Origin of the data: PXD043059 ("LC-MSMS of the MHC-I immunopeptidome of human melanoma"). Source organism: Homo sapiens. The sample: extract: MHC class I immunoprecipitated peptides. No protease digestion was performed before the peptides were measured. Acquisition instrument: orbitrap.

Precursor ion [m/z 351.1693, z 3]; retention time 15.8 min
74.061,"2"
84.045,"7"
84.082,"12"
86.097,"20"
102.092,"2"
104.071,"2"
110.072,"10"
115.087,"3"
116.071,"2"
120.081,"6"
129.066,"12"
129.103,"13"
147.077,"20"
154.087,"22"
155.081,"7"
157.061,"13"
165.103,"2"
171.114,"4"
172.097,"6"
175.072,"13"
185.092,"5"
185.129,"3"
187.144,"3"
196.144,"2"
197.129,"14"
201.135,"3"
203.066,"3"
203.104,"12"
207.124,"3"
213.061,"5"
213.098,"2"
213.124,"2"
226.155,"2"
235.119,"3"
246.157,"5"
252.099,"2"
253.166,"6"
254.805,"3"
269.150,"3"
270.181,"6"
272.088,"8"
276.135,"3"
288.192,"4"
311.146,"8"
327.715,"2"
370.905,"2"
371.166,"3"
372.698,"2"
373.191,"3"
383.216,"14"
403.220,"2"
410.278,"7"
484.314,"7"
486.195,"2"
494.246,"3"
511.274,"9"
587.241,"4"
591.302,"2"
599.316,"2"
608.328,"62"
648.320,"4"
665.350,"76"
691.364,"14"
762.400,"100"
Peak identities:
  246.157 y2 +RA
  383.216 y3 +H
  511.274 y4 +Q
  608.328 y5 +P
  665.350 y6 +G
  762.400 y7 +P
  254.805 y7³⁺
  175.072 b2 +SS
  494.246 y4-NH3
  591.302 y5-NH3
  648.320 y6-NH3
  373.191 y7-NH3²⁺
  157.061 b2-H2O
  272.088 b3-H2O
  147.077 a2
  155.081 int PG
  203.066 int SD
  84.045 immonium Q-NH3
  110.072 immonium H
Best candidate: SSDPGPQHRA - 99%
Elemental formula: C42H66N16O16 | Precursor mass error: +1.7 ppm | Taxon: Homo sapiens | Precursor neutral mass: 1050.486 Da